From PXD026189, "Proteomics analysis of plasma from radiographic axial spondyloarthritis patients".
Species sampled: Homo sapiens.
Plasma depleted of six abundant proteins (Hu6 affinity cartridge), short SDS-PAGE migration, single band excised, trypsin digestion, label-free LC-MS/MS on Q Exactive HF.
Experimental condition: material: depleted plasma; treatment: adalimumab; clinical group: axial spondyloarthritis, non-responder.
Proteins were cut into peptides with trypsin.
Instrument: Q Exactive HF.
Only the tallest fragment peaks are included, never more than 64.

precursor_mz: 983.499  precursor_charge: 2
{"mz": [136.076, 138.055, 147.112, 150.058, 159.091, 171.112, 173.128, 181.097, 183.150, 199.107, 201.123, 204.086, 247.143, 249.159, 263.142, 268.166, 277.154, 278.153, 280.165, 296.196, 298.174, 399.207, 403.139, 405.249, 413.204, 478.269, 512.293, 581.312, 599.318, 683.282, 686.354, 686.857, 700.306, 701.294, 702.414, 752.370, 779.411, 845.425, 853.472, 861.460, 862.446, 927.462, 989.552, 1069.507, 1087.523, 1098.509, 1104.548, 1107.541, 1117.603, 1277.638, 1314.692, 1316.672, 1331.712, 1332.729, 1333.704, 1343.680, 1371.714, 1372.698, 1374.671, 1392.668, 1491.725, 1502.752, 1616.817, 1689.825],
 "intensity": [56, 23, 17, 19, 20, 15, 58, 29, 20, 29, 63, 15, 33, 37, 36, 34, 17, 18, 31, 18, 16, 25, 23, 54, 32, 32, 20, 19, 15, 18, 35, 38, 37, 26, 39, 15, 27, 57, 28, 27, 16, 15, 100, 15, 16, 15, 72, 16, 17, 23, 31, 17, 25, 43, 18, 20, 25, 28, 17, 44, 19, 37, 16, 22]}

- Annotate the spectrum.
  {"147.112": "y1", "278.153": "y2", "478.269": "y4", "779.411": "y7", "989.552": "y9", "1117.603": "y10", "1277.638": "y11", "1392.668": "y12", "1491.725": "y13", "1689.825": "y15", "845.425": "y15^2+", "277.154": "b2", "1374.671": "y12-18", "249.159": "a2", "268.166": "internal-PLG", "280.165": "internal-PTV-18", "298.174": "internal-PTV", "399.207": "internal-PLGM", "413.204": "internal-PTVN[Deamidated]", "599.318": "internal-PLGMIS", "701.294": "internal-PTVN[Deamidated]C[Carbamidomethyl]Q", "136.076": "Imm-Y"}

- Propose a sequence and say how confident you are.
  IYPTVN[Deamidated]C[Carbamidomethyl]QPLGMISLMK
P(correct): 99%

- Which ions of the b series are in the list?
  b2.

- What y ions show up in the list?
  y1, y2, y4, y7, y9, y10, y11, y12, y13 and y15.

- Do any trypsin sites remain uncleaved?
  Count: 0.

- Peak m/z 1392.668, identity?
  The annotation at m/z 1392.668 is y12, which stands for the last 12 residues (NCQPLGMISLMK), charge 1+.